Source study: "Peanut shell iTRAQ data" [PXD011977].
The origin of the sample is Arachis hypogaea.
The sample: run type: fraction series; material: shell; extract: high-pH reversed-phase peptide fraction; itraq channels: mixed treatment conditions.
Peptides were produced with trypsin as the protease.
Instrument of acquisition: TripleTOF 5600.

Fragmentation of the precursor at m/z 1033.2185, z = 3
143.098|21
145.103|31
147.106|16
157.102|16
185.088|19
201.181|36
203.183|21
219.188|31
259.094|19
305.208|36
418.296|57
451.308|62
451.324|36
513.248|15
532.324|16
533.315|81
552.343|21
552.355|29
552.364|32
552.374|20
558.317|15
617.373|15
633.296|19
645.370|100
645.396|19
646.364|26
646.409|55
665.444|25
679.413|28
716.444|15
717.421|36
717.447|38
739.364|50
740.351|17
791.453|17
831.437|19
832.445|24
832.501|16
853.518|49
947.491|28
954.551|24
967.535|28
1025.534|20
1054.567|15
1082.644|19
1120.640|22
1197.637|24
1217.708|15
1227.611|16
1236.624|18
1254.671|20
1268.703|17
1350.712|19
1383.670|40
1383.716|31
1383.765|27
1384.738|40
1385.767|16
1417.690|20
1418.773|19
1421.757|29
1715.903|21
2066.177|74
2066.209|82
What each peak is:
y1 +K[iTRAQ8plex] 451.324
y2 +T 552.364
y3 +I 665.444
y5 +ST 853.518
y7 +QT 1082.644
y9 +GD 1254.671
b5 645.370
b8 +PPQ 967.535
b9 +S 1054.567
b11 +TL 1268.703
b12 +D 1383.716
y7-NH3++ 533.315
b15-NH3++ 832.445
a5 617.373
Top hit: RLEVFPPQSTLDPSIYGDQTSTITK[iTRAQ8plex]
Confidence in the match: good
PTMs: an iTRAQ 8-plex tag on K25; Chemical formula: C131[13C]7H221N34[15N]O45; Theoretical neutral mass: 3096.6286 Da; Precursor error: +1.6 ppm; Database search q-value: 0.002; Neutral mass: 3096.634 Da